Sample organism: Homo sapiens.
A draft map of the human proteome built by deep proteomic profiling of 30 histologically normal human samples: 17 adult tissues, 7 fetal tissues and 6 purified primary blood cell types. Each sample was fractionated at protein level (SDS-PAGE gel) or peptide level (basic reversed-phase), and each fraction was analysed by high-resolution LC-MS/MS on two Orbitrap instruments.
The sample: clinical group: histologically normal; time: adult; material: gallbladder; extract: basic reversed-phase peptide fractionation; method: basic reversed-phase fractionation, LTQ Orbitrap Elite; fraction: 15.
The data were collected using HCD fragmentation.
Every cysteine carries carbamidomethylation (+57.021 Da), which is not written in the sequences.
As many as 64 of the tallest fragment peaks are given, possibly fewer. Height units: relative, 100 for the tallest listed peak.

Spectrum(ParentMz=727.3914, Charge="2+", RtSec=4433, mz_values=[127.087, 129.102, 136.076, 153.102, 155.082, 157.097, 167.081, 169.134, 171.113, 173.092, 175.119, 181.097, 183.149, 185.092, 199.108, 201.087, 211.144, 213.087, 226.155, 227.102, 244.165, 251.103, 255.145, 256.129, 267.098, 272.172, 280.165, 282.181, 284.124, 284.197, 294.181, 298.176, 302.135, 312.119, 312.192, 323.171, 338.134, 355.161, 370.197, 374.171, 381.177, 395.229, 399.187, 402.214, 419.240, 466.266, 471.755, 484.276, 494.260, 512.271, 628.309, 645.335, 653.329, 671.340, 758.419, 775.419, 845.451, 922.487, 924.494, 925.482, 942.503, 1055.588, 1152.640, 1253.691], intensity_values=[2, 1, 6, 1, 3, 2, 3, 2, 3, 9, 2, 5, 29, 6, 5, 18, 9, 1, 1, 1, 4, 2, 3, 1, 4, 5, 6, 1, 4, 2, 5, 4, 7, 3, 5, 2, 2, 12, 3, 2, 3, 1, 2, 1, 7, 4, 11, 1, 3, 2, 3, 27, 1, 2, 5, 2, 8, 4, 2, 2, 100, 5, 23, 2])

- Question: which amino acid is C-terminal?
  Arginine, R.

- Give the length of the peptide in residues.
  Its length is 13 residues.

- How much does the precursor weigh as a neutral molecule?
  The expression (m/z − 1.00728) × 2 evaluates to 1452.768 Da.

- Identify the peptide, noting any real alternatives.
  AETPIPSLPEFPR
Est. probability: 99%
Lower-ranked matches: -

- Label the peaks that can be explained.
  {"internal PS-28": 157.097, "internal PS-18": 167.081, "internal TP-28": 171.113, "a2": 173.092, "y1": 175.119, "internal TP-18": 181.097, "internal PI-28": 183.149, "internal PS": 185.092, "internal TP": 199.108, "b2": 201.087, "internal PI": 211.144, "internal PE": 227.102, "y2-17": 255.145, "y2": 272.172, "internal IPS-18": 280.165, "b3-18": 284.124, "internal TPI-18": 294.181, "internal IPS": 298.176, "b3": 302.135, "internal TPI": 312.192, "internal PEF": 374.171, "b4-18": 381.177, "internal PIPS": 395.229, "b4": 399.187, "y3-17": 402.214, "y3": 419.240, "y8^2": 471.755, "a5": 484.276, "b5-18": 494.260, "b5": 512.271, "y5-17": 628.309, "y5": 645.335, "internal PSLPEF": 671.340, "y6": 758.419, "y7": 845.451, "y8-18": 924.494, "y8-17": 925.482, "y8": 942.503, "y9": 1055.588, "y10": 1152.640, "y11": 1253.691}